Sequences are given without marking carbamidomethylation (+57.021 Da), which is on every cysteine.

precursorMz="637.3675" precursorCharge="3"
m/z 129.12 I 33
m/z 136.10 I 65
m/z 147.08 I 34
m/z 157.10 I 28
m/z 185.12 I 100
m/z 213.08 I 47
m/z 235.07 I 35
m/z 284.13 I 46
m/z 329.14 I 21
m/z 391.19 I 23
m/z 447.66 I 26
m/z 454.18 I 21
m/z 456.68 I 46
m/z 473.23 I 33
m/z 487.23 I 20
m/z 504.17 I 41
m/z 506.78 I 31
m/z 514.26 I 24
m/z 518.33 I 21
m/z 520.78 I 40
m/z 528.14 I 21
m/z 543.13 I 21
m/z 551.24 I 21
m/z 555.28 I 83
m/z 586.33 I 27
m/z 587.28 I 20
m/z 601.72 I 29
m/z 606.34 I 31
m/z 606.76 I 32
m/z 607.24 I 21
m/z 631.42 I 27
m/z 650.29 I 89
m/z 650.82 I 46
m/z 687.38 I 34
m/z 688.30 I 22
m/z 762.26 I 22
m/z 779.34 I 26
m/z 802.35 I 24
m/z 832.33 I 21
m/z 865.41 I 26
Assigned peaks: {"y1-H2O": 129.12, "y1": 147.08, "a2": 185.12, "b2": 213.08, "b3": 284.13, "y4": 487.23, "b10-H2O 2+": 514.26, "y14 3+": 543.13, "y10 2+": 601.72, "p-H2O 3+": 631.42, "y11 2+": 650.29, "b14 2+": 762.26, "y7": 865.41}
Ranking:
1. VIAIVDPHAEHLQVIQK	high
Elemental formula: C87H144N24O24
Intensity explained: 38%
Precursor neutral mass: 1909.081 Da
Stretches of unproven order: V1-I2, I4-D6, H8-E10, H11-Q13, I15-Q16

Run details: Species sampled: Trichodesmium erythraeum IMS101. Sample details: strain: IMS101. The sample was digested using trypsin. Instrument of acquisition: Orbitrap Fusion. Fragment tolerance: 0.5 m/z.